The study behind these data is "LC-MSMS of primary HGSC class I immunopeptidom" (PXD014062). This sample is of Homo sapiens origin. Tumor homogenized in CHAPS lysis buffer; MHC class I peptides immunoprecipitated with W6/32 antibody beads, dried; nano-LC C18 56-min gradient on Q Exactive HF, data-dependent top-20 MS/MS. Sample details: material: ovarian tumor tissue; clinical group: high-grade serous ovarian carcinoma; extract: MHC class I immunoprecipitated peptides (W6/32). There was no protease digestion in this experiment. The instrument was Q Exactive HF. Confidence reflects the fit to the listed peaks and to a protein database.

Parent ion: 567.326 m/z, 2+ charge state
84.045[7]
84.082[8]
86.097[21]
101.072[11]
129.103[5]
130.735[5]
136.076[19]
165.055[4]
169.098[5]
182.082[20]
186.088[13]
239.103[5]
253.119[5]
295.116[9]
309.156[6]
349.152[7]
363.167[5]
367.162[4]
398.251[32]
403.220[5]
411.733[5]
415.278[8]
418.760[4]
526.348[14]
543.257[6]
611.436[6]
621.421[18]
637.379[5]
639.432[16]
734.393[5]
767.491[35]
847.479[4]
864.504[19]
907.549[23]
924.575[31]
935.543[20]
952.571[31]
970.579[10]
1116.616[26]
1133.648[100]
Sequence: RLQKIQNAY
How sure: 0.99
PTMs: none
Molecular formula: C50H84N16O14
Monoisotopic mass: 1132.6353 Da
Cleavages seen: 6 of 8
Precursor neutral mass: 1132.637 Da
What each peak is: 1133.648 precursor, 767.491 b6, 398.251 b3, 924.575 a8, 952.571 b8, 86.097 imm(L/I), 935.543 b8-NH3, 182.082 y1, 136.076 imm(Y), 864.504 b7-NH3, 621.421 b5-H2O, 639.432 b5, 526.348 b4, 186.088 internal NA, 101.072 imm(Q), 84.082 imm(K-NH3), 84.045 imm(Q-NH3), 349.152 y3-H2O, 611.436 a5, 253.119 y2, 367.162 y3